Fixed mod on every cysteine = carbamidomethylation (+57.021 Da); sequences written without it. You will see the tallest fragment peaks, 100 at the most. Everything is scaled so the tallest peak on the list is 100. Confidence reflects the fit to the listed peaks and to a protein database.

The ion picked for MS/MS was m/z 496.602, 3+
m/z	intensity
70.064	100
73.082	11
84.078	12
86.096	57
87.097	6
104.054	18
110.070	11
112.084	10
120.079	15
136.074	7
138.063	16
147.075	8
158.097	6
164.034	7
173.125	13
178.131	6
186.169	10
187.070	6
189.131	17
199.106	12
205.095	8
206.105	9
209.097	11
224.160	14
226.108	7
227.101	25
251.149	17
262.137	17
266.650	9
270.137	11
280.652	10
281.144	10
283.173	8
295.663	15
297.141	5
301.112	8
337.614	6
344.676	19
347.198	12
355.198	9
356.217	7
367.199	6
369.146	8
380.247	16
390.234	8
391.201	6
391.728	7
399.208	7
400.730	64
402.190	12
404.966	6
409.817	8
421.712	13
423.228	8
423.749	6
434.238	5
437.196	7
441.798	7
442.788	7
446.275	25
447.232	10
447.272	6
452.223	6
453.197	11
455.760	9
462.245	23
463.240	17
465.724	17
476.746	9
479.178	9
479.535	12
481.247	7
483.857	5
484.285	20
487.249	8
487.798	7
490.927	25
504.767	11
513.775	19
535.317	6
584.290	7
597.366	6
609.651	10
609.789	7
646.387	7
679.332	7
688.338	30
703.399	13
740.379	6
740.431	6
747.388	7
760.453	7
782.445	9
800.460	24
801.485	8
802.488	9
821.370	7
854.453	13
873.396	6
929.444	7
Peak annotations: 347.198 (y(3) +TAR), 446.275 (y(4) +V), 646.387 (y(6) +SI), 703.399 (y(7) +G), 800.460 (y(8) +P), 400.730 (y(8)++), 513.775 (y(10)++ +PE), 462.245 (b(5)), 688.338 (b(7) +PE), 344.676 (b(7)++), 421.712 (b(9)++ +PG), 929.444 (b(10) +S), 782.445 (y(8)-H2O), 391.728 (y(8)-H2O++), 490.927 (precursor-NH3+++), 355.198 (internal PGSI), 70.064 (Imm-P), 86.096 (Imm-L/I), 110.070 (Imm-H)
Top candidate: AHGPVPEPGSIVTAR (confidence 99%)
Modifications: none
Chemical formula: C65H106N20O20
Calculated mass: 1486.7892 Da
Intensity explained: 38%
Bonds covered: 7 of 14
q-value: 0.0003
Observed mass: 1486.784 Da
Residues whose order the peaks leave open: A1-V5, P6-E7, T13-R15

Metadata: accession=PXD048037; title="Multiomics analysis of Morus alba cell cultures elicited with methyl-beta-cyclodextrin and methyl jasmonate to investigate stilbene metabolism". Derived from Morus alba. Sample details: material: suspension culture cells; extract: total protein, phenol extraction, tryptic digest. Digested with trypsin. Acquisition details: instrument 6550 iFunnel Q-TOF LC/MS, fragmentation CID.